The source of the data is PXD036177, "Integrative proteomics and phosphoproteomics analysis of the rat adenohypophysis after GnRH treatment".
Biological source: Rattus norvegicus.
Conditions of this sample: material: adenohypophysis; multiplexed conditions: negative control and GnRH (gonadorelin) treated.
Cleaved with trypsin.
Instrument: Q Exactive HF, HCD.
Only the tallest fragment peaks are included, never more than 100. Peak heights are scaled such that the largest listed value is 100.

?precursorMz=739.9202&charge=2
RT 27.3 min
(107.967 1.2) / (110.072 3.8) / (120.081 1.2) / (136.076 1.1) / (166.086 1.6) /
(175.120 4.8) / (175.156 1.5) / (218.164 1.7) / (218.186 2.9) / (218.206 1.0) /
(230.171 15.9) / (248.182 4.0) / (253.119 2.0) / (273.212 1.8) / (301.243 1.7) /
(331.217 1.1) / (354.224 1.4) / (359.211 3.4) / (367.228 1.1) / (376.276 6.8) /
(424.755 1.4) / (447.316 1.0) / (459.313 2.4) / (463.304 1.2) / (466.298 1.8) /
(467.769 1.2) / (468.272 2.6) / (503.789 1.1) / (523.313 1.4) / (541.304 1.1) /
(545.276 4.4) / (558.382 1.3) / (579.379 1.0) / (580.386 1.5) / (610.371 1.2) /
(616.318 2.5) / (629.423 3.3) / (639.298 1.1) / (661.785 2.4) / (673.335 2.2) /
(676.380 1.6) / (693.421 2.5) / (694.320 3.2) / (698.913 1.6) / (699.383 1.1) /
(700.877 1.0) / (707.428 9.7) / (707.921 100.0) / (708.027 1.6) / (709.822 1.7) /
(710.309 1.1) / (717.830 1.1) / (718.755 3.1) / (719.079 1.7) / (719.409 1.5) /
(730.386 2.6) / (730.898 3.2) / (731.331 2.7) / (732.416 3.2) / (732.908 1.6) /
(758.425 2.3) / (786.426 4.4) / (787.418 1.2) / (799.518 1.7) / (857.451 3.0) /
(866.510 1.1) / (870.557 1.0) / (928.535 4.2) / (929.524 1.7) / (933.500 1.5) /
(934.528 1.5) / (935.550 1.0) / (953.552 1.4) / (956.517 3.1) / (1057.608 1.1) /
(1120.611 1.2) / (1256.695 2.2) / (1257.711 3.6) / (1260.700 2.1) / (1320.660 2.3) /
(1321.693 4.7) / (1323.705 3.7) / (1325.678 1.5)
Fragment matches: cleaved tag = 230.171; a1 = 331.217; b1 = 359.211; y1 = 376.276; y2-CH4SO = 459.313; y2 = 523.313; b3 = 545.276; y3-CH4SO = 558.382; b4 = 616.318; b5 = 673.335; y4-NH3 = 676.380; y4 = 693.421; precursor-CH4SO(2+) = 707.921; a6 = 758.425; b6 = 786.426; y6-CH4SO = 799.518; b7 = 857.451; y7-CH4SO = 870.557; a8 = 928.535; b8 = 956.517; y9 = 1120.611
Suggested sequence: [TMT6plex]-EGEAGIAVM[Oxidation]K[TMT6plex]
Confidence: 90%
Also possible: none
Elemental formula: C58[13C]8H113N13[15N]2O20S
Calculated monoisotopic mass: 1477.8216 Da
Precursor mass error: +2.9 ppm
Cleavages seen: 8 of 9
Observed mass: 1477.826 Da
Order not fixed by the main ion series: G2-E3